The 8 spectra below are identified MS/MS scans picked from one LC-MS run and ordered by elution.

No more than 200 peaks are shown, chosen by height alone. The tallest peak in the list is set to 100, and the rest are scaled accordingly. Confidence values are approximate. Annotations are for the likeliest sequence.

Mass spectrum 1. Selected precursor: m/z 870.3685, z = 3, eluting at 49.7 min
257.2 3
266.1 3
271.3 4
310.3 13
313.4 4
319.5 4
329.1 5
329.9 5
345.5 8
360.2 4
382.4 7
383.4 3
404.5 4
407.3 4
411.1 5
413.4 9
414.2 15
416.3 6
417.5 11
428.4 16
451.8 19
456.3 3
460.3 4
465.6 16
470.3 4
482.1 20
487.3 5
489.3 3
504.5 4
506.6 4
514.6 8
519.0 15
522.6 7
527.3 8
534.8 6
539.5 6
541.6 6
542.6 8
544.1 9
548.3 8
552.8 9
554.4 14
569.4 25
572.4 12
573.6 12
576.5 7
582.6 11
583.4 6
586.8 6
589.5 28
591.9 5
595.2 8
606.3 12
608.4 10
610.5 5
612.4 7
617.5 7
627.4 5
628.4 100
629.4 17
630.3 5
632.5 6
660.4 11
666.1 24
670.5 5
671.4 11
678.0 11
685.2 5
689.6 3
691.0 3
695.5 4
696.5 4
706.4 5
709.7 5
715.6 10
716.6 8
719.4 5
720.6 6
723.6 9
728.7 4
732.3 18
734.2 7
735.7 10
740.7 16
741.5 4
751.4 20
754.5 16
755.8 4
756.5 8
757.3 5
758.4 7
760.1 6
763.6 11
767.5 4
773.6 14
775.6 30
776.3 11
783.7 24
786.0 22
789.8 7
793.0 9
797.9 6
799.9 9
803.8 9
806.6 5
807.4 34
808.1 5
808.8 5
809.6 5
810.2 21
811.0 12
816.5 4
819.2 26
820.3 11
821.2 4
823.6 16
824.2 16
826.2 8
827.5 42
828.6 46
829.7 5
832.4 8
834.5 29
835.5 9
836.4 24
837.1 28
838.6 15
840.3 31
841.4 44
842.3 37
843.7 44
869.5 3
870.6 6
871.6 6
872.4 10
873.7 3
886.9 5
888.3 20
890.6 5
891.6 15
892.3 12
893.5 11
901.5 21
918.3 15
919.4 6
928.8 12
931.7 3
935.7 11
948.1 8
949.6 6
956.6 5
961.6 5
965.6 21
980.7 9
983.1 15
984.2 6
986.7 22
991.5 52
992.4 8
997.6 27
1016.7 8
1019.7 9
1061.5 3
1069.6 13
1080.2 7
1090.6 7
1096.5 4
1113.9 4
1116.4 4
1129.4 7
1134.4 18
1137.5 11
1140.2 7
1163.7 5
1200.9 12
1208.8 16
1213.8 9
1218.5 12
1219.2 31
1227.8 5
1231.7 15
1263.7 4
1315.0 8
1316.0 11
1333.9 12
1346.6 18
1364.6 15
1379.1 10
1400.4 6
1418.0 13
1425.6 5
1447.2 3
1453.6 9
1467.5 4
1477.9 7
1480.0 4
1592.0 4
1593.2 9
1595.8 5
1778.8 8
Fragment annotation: [(360.2, "y(3)"), (417.5, "y(4)"), (628.4, "y(7)"), (775.6, "y(8)"), (890.6, "y(9)"), (1019.7, "y(10)"), (1134.4, "y(11)"), (1263.7, "y(12)"), (632.5, "y(12)++"), (935.7, "y(17)++"), (413.4, "b(3)"), (997.6, "b(8)"), (1231.7, "b(10)"), (1346.6, "b(11)"), (918.3, "b(15)++"), (991.5, "b(16)++"), (872.4, "y(9)-H2O"), (629.4, "y(7) iso1")]
Top candidate: RQQQQAQEAYDEDEDM[+15.9949]PGGGGQR (very high, 99%)
Calculated monoisotopic mass: 2608.0844 Da

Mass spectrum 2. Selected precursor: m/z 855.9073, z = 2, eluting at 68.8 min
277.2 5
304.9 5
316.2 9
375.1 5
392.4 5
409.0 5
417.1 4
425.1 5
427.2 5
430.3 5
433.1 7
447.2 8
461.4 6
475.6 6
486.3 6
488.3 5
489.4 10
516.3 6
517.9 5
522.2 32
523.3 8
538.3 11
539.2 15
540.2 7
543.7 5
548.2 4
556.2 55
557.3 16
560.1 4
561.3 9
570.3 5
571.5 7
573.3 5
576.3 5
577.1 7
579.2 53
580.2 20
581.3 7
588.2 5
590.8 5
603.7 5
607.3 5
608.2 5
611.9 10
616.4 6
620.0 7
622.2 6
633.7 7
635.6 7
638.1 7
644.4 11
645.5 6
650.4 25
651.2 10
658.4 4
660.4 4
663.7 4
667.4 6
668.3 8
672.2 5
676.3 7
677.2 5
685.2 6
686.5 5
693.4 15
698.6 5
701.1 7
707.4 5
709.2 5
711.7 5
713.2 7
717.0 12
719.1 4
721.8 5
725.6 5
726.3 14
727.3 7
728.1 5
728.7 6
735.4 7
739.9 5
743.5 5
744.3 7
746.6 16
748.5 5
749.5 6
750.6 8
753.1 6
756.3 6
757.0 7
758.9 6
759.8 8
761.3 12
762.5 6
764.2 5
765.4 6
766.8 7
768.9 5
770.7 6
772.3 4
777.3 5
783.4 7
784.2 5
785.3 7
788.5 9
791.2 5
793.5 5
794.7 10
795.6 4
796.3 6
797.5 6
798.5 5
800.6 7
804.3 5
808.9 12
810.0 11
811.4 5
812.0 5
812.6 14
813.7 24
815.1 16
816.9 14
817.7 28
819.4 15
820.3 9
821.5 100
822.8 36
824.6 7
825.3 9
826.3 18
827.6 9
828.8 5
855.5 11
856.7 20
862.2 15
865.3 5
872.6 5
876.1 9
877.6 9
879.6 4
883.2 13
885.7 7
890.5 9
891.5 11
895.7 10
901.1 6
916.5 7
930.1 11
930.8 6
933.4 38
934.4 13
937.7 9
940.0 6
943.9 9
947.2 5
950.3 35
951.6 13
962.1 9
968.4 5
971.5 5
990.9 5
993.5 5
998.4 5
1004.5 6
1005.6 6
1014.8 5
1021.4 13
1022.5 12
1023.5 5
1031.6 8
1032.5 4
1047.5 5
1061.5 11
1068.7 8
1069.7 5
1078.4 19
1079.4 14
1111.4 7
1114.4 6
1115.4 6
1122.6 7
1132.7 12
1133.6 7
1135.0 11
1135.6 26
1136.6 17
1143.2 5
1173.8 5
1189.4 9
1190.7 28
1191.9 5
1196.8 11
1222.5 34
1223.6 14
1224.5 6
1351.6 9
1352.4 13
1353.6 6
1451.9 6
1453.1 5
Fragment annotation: [(425.1, "y(3)"), (522.2, "y(4)"), (579.2, "y(5)"), (650.4, "y(6)"), (764.2, "y(7)"), (821.5, "y(8)"), (950.3, "y(9)"), (1021.4, "y(10)"), (1078.4, "y(11)"), (1135.6, "y(12)"), (1222.5, "y(13)"), (611.9, "y(13)++"), (1351.6, "y(14)"), (489.4, "b(4)"), (576.3, "b(5)"), (761.3, "b(8)"), (890.5, "b(9)"), (1061.5, "b(11)"), (1132.7, "b(12)"), (1189.4, "b(13)"), (561.3, "y(5)-H2O"), (933.4, "y(9)-NH3"), (672.2, "b(7)-H2O"), (523.3, "y(4) iso1"), (580.2, "y(5) iso1"), (651.2, "y(6) iso1"), (762.5, "b(8) iso1"), (934.4, "y(9)-NH3 iso1"), (1079.4, "y(11) iso1"), (1133.6, "b(12) iso1"), (1136.6, "y(12) iso1"), (1223.6, "y(13) iso1")]
Top candidate: FLVESGGAEGNAGPSYR (very high, 99%)
Calculated monoisotopic mass: 1709.8009 Da

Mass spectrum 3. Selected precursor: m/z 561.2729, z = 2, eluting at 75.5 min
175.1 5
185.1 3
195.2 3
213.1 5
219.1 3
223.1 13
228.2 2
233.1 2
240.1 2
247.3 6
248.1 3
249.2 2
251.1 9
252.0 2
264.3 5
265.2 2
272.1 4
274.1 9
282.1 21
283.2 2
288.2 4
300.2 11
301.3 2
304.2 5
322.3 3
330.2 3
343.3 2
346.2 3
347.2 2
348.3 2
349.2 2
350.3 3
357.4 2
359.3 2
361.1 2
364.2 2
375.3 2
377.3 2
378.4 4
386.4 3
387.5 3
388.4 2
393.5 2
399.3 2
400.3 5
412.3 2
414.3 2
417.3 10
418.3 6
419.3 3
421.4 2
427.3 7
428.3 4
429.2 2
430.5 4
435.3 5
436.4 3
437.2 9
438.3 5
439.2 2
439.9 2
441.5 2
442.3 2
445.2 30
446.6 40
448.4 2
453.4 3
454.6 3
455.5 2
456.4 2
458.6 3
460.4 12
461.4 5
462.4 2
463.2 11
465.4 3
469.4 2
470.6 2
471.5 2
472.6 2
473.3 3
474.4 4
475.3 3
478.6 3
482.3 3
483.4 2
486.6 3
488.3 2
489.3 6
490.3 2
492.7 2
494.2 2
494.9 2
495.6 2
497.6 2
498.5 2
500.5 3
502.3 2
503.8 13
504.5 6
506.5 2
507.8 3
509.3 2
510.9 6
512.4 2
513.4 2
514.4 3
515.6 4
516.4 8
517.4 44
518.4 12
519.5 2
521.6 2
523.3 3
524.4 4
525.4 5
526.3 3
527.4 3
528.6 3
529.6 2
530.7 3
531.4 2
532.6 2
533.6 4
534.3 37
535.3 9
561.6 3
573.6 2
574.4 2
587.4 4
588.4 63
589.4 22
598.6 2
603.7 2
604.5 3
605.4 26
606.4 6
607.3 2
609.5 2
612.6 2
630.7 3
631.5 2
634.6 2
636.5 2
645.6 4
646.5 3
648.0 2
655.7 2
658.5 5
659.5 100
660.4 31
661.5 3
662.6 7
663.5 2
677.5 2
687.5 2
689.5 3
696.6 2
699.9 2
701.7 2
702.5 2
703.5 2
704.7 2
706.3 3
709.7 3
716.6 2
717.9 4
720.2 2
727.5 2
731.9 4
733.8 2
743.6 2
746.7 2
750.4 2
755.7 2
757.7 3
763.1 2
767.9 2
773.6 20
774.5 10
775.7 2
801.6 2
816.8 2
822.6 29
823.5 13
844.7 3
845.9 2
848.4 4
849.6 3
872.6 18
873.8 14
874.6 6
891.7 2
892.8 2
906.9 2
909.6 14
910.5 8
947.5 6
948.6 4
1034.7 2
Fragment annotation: [(274.1, "y(2)"), (460.4, "y(3)"), (517.4, "y(4)"), (588.4, "y(5)"), (659.5, "y(6)"), (822.6, "y(7)"), (909.6, "y(8)"), (503.8, "y(9)++"), (213.1, "b(2)"), (300.2, "b(3)"), (463.2, "b(4)"), (534.3, "b(5)"), (605.4, "b(6)"), (848.4, "b(8)"), (947.5, "b(9)"), (195.2, "b(2)-H2O"), (282.1, "b(3)-H2O"), (445.2, "b(4)-H2O"), (587.4, "b(6)-H2O"), (435.3, "a(4)"), (461.4, "y(3) iso1"), (518.4, "y(4) iso1"), (535.3, "b(5) iso1"), (589.4, "y(5) iso1"), (606.4, "b(6) iso1"), (660.4, "y(6) iso1"), (823.5, "y(7) iso1"), (910.5, "y(8) iso1"), (948.6, "b(9) iso1")]
Top candidate: DPSYAAGWVR (very high, 99%)
Calculated monoisotopic mass: 1120.5302 Da

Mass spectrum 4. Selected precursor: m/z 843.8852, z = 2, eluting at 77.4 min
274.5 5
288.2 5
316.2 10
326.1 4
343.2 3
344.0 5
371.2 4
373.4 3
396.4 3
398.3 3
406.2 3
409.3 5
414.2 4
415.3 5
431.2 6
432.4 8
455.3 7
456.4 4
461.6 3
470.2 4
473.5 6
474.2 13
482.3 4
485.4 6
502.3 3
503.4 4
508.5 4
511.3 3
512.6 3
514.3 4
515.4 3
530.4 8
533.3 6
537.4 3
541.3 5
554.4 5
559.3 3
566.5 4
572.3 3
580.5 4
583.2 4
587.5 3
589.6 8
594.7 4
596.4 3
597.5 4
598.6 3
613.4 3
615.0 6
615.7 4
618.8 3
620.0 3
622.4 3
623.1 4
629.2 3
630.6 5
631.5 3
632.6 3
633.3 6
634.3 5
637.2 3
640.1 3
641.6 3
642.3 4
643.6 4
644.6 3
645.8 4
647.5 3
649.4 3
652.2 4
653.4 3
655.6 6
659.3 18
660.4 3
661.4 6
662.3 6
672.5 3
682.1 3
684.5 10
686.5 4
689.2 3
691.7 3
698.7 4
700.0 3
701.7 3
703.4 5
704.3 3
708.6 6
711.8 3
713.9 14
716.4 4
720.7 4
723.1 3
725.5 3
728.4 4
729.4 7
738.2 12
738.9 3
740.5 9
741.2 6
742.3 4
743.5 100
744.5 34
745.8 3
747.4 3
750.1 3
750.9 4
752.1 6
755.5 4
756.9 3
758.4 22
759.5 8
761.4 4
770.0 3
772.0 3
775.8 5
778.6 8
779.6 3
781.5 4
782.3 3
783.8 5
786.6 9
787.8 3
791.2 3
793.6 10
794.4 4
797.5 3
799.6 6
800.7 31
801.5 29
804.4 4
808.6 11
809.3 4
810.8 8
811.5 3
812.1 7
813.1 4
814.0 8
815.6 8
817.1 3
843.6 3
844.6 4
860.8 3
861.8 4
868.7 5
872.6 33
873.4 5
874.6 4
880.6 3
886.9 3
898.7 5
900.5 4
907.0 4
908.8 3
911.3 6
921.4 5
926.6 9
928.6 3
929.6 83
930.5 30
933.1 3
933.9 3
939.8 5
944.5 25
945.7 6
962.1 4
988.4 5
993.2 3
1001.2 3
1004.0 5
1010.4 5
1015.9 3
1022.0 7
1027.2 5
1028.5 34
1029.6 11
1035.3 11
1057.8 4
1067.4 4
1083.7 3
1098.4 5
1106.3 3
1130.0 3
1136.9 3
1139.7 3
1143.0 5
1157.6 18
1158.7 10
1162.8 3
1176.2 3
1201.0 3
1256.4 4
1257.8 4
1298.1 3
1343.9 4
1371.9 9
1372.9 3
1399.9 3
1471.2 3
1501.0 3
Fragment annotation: [(474.2, "y(4)"), (743.5, "y(7)"), (872.6, "y(8)"), (929.6, "y(9)"), (1028.5, "y(10)"), (1157.6, "y(11)"), (1371.9, "y(13)"), (316.2, "b(2)"), (431.2, "b(3)"), (530.4, "b(4)"), (659.3, "b(5)"), (758.4, "b(6)"), (815.6, "b(7)"), (944.5, "b(8)"), (725.5, "y(7)-H2O"), (740.5, "b(6)-H2O"), (502.3, "a(4)"), (660.4, "b(5) iso1"), (744.5, "y(7) iso1"), (759.5, "b(6) iso1"), (873.4, "y(8) iso1"), (930.5, "y(9) iso1"), (1029.6, "y(10) iso1"), (1158.7, "y(11) iso1"), (1372.9, "y(13) iso1")]
Top candidate: WEDVEVGEPGDGEIR (very high, 99%)
Calculated monoisotopic mass: 1685.7533 Da

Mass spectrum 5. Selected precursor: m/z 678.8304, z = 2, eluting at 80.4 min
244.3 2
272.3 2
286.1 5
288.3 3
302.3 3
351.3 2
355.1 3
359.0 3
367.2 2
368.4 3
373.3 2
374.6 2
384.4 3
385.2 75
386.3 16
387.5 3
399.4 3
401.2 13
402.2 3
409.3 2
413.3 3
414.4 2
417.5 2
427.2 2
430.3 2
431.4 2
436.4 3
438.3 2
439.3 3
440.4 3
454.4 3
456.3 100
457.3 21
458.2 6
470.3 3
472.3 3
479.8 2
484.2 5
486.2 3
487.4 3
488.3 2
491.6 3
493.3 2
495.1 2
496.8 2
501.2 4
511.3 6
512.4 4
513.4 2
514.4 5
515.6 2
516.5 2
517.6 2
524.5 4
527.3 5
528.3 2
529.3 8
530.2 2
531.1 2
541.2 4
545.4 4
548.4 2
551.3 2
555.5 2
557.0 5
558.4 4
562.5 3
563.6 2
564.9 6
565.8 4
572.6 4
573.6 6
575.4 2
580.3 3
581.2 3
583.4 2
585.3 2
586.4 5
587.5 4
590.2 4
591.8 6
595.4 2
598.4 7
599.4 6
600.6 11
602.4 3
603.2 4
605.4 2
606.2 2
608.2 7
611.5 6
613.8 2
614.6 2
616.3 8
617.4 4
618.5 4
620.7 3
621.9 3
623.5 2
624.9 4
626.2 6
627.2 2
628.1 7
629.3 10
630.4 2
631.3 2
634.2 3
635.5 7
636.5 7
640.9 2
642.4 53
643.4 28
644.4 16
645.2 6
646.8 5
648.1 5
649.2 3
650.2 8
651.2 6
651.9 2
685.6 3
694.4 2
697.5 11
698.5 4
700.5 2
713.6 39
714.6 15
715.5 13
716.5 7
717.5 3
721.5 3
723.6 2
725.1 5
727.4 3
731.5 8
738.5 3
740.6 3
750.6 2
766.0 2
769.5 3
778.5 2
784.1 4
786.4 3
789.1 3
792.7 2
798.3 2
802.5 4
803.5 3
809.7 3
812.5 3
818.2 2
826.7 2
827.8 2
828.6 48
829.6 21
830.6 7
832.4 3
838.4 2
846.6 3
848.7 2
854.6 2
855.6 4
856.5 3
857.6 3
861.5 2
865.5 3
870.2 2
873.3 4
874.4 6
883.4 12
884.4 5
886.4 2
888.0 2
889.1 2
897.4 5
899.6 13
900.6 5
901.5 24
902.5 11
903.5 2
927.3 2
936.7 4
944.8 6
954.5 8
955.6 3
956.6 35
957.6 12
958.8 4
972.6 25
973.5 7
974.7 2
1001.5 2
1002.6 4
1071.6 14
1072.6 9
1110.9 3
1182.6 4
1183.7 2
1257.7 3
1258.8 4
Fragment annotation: [(288.3, "y(2)"), (385.2, "y(3)"), (456.3, "y(4)"), (642.4, "y(5)"), (713.6, "y(6)"), (828.6, "y(7)"), (899.6, "y(8)"), (956.6, "y(9)"), (1071.6, "y(10)"), (1257.7, "y(12)"), (629.3, "y(12)++"), (401.2, "b(4)"), (529.3, "b(6)"), (901.5, "b(9)"), (972.6, "b(10)"), (511.3, "b(6)-H2O"), (883.4, "b(9)-H2O"), (954.5, "b(10)-H2O"), (430.3, "a(5)"), (386.3, "y(3) iso1"), (402.2, "b(4) iso1"), (457.3, "y(4) iso1"), (530.2, "b(6) iso1"), (643.4, "y(5) iso1"), (714.6, "y(6) iso1"), (829.6, "y(7) iso1"), (884.4, "b(9)-H2O iso1"), (900.6, "y(8) iso1"), (902.5, "b(9) iso1"), (955.6, "b(10)-H2O iso1"), (957.6, "y(9) iso1"), (973.5, "b(10) iso1"), (1072.6, "y(10) iso1")]
Top candidate: VGEDGADAWAPLR (very high, 99%)
Calculated monoisotopic mass: 1355.6470 Da

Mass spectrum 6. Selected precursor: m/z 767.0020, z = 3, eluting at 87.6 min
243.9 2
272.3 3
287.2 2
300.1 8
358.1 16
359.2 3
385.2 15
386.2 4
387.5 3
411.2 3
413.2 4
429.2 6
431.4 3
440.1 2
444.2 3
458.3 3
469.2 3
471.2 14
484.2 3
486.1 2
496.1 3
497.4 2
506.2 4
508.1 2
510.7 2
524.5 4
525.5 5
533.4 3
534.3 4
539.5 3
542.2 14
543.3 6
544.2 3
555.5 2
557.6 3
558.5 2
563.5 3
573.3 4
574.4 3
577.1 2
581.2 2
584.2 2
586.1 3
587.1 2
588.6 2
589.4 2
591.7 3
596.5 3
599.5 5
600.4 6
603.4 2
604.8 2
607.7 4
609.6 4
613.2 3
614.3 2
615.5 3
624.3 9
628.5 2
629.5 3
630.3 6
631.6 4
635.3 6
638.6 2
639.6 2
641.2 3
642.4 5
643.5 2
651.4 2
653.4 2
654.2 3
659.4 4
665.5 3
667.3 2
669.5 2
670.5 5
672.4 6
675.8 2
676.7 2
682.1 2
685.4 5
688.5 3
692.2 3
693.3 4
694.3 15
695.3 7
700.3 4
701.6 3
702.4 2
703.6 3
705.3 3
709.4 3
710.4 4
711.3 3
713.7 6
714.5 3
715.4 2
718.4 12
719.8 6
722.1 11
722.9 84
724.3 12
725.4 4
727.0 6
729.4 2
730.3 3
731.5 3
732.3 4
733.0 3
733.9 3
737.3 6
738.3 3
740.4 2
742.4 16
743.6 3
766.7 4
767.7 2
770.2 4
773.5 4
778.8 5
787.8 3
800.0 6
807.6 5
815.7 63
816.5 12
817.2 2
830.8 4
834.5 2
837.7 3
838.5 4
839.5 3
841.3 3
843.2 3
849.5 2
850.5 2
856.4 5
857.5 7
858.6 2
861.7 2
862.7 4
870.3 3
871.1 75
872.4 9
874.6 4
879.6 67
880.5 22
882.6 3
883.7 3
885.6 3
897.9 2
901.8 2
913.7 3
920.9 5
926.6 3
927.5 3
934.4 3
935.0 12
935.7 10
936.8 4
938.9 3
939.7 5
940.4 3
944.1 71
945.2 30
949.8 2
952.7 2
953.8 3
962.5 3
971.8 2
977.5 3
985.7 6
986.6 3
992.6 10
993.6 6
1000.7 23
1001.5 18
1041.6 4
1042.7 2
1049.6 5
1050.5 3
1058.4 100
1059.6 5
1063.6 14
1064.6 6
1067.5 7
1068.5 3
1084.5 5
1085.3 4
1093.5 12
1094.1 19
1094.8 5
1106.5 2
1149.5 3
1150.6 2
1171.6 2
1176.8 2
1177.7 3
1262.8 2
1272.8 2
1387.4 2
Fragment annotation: [(630.3, "y(4)"), (1067.5, "y(9)"), (722.1, "y(13)++"), (815.7, "y(14)++"), (879.6, "y(15)++"), (944.1, "y(16)++"), (1000.7, "y(17)++"), (1093.5, "y(19)++"), (300.1, "b(3)"), (413.2, "b(4)"), (542.2, "b(5)"), (856.4, "b(7)"), (935.0, "y(16)-H2O++"), (385.2, "a(4)"), (543.3, "b(5) iso1"), (1068.5, "y(9) iso1")]
Top candidate: IADLEQWGGMMGAGHDYYER (very high, 99%)
Calculated monoisotopic mass: 2297.9834 Da

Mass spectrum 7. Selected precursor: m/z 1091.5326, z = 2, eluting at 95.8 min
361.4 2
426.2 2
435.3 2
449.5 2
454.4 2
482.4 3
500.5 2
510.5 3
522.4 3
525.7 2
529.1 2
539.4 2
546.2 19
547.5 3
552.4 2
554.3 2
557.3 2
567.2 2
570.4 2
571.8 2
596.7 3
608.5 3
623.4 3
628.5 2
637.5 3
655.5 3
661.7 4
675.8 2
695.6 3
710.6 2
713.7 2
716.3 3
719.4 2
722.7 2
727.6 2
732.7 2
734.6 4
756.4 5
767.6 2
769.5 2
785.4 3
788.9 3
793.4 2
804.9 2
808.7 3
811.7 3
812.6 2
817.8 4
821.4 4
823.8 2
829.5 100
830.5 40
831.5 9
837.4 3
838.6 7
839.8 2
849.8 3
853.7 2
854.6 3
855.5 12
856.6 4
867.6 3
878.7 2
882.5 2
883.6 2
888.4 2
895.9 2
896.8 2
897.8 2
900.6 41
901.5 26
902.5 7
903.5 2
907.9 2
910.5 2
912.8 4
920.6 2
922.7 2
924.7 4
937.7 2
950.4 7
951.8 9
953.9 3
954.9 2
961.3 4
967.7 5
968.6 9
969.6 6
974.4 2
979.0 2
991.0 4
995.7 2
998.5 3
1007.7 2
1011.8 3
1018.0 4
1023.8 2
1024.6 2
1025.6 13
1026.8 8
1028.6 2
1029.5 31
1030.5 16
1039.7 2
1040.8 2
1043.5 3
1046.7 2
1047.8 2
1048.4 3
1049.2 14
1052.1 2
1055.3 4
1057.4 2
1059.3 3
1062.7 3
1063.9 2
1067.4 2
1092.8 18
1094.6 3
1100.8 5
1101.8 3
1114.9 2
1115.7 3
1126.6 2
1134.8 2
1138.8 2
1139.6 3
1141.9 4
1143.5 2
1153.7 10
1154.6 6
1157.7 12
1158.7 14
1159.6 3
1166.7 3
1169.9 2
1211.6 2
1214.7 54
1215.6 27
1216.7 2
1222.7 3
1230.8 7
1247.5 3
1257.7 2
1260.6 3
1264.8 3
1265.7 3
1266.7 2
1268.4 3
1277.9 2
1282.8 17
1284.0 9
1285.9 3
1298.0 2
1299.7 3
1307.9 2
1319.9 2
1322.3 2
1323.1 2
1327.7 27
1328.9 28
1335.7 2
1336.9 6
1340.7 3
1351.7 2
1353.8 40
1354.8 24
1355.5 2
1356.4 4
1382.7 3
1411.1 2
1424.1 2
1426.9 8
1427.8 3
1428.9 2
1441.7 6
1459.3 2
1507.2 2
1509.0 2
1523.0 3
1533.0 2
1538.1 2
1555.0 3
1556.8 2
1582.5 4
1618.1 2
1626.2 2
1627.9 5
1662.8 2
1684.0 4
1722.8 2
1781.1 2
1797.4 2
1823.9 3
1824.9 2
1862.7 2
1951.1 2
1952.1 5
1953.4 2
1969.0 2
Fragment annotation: [(546.2, "y(4)"), (829.5, "y(7)"), (900.6, "y(8)"), (1029.5, "y(9)"), (1157.7, "y(11)"), (1214.7, "y(12)"), (1327.7, "y(13)"), (500.5, "b(5)"), (756.4, "b(7)"), (855.5, "b(8)"), (968.6, "b(9)"), (1025.6, "b(10)"), (1153.7, "b(12)"), (1282.8, "b(13)"), (1353.8, "b(14)"), (1951.1, "b(19)"), (883.6, "y(8)-NH3"), (1139.6, "y(11)-H2O"), (482.4, "b(5)-H2O"), (1264.8, "b(13)-H2O"), (1335.7, "b(14)-H2O"), (830.5, "y(7) iso1"), (856.6, "b(8) iso1"), (901.5, "y(8) iso1"), (969.6, "b(9) iso1"), (1026.8, "b(10) iso1"), (1030.5, "y(9) iso1"), (1154.6, "b(12) iso1"), (1215.6, "y(12) iso1"), (1284.0, "b(13) iso1"), (1354.8, "b(14) iso1")]
Top candidate: DAAEIQQVLGGAEAPADWQGR (very high, 99%)
Calculated monoisotopic mass: 2181.0451 Da

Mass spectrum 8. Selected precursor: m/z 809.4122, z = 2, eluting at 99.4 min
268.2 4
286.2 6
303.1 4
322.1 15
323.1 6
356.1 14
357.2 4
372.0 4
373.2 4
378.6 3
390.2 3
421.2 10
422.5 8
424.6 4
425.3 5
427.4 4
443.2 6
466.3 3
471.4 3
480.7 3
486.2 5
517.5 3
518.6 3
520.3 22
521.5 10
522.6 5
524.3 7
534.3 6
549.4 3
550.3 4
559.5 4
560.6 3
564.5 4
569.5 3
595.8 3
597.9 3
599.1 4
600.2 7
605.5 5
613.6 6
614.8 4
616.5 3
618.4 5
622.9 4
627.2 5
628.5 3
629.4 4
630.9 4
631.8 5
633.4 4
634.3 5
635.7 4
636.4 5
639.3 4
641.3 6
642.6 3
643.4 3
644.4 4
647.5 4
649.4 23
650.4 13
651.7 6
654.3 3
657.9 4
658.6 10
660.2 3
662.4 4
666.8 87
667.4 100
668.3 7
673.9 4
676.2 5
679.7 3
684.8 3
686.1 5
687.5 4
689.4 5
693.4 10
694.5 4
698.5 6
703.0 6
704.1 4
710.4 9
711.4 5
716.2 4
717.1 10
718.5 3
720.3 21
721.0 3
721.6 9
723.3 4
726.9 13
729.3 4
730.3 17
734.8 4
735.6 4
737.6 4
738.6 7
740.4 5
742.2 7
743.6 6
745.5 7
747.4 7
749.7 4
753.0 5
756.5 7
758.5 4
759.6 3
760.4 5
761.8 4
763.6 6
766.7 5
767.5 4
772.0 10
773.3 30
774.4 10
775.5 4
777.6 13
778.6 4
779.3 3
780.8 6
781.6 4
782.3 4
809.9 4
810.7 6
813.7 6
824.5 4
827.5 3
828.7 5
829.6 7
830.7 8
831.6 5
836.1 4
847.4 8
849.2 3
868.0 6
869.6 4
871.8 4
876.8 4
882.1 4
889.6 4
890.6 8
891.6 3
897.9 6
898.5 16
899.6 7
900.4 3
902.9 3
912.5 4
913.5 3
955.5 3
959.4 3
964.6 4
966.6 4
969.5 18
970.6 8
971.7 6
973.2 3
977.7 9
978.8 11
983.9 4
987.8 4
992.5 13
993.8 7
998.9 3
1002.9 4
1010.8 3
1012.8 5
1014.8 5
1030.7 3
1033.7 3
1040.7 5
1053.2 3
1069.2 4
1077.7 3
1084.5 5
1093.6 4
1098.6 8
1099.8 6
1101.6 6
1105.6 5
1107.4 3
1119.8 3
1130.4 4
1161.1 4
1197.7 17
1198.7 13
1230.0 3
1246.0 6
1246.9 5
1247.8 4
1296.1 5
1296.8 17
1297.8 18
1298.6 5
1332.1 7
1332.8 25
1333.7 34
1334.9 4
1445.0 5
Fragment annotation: [(322.1, "y(2)"), (421.2, "y(3)"), (520.3, "y(4)"), (649.4, "y(5)"), (720.3, "y(6)"), (890.6, "y(8)"), (977.7, "y(9)"), (1332.8, "y(12)"), (666.8, "y(12)++"), (286.2, "b(3)"), (641.3, "b(6)"), (898.5, "b(9)"), (969.5, "b(10)"), (1197.7, "b(12)"), (1296.8, "b(13)"), (268.2, "b(3)-H2O"), (710.4, "b(7)-H2O"), (650.4, "y(5) iso1"), (711.4, "b(7)-H2O iso1"), (891.6, "y(8) iso1"), (899.6, "b(9) iso1"), (970.6, "b(10) iso1"), (1198.7, "b(12) iso1")]
Top candidate: [+42.0106]-GSVPEESVAAEVVFR (very high, 99%)
Calculated monoisotopic mass: 1616.8046 Da

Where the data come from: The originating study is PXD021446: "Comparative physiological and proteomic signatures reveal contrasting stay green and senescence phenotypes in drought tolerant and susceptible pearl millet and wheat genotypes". The study covers Triticum aestivum and [Pennisetum] glaucum subsp. monodii. Experimental condition: extract: total protein, SDS-PAGE pre-fractionated, in-gel tryptic digest. Proteolytic enzyme: trypsin. The instrument was LTQ Orbitrap Elite, and the fragmentation method was CID. Low-resolution MS/MS; allow 0.5 m/z on fragment masses.